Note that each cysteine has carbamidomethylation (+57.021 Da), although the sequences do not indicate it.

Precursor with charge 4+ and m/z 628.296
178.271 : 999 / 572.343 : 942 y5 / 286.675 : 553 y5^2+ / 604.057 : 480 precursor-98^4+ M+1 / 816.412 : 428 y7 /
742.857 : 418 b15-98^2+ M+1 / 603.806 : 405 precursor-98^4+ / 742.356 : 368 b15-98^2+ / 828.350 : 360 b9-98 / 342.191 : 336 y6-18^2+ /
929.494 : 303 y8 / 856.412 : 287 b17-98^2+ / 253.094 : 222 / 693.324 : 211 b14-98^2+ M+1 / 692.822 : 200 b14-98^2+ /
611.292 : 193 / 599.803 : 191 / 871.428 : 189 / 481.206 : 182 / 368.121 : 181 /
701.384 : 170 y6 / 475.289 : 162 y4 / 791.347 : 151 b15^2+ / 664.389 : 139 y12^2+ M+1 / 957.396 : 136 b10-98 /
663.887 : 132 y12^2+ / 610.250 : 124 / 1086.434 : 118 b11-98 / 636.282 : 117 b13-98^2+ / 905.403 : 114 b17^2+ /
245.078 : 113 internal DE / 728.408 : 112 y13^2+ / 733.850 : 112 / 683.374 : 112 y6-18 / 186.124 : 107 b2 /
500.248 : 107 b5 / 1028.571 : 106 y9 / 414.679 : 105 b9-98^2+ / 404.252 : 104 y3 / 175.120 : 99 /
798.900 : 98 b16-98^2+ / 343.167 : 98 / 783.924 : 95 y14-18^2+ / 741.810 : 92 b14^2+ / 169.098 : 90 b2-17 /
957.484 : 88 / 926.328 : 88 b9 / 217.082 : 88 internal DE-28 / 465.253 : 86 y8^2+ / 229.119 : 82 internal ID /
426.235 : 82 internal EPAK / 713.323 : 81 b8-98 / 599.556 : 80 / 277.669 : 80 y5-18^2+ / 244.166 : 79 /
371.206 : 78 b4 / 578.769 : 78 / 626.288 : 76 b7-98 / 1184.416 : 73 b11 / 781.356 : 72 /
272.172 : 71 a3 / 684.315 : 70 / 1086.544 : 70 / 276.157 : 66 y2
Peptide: KGNAEGS(ph)SDEEGKLVIDEPAKEK (leaning, 70%); KGNAEGSS(ph)DEEGKLVIDEPAKEK (doubtful, 25%)
Same sequence; the site is what is uncertain.

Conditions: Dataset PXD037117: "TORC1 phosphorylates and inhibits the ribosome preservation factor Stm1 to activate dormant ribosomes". The study's record names Saccharomyces cerevisiae and Homo sapiens. Conditions of this sample: extract: phosphopeptides (Fe(III)-IMAC enrichment). Instrument used: Orbitrap Fusion Lumos.